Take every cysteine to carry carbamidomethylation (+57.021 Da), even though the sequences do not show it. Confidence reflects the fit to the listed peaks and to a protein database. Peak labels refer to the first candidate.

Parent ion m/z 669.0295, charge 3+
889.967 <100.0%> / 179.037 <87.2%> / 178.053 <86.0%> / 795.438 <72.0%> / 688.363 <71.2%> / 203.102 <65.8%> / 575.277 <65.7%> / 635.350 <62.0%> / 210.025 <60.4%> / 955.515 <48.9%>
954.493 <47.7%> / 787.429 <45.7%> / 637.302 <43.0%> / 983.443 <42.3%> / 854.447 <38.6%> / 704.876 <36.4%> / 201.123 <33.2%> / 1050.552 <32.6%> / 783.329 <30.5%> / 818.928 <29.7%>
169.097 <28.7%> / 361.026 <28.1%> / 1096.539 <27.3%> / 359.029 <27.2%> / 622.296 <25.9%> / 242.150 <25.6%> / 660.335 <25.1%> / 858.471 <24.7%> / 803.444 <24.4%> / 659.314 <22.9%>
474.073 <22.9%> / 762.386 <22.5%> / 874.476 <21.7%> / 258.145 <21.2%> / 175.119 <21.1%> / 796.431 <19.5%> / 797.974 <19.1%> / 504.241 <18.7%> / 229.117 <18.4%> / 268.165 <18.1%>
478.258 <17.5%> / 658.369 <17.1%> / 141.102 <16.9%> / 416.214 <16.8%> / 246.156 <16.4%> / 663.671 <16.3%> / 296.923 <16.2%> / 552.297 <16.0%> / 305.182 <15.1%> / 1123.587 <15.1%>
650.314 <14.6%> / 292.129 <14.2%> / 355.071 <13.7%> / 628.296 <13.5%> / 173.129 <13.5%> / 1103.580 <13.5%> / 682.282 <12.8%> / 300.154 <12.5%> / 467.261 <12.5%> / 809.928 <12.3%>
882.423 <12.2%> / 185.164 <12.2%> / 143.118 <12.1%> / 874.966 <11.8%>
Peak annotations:
795.438,b9
688.363,y6
575.277,y5
955.515,y9
787.429,y7
1050.552,b12
858.471,y8
874.476,y18++
258.145,b3
175.119,y1
504.241,y4
268.165,PAV internal
478.258,y9++
416.214,b5
246.156,y2
467.261,PPKGS internal
Best hit: SGLSAPPKGSPAPAVLAEEAR
Estimated confidence: 0.99
Other contenders: nothing close
Calculated mass: 2004.0640 Da | Error: +1.3 ppm | Share of listed intensity explained: 28% | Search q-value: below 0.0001 | Precursor neutral mass: 2004.067 Da

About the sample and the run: The study's record names Homo sapiens and Mus musculus. The proteins underwent trypsin digestion. Measured on Q Exactive.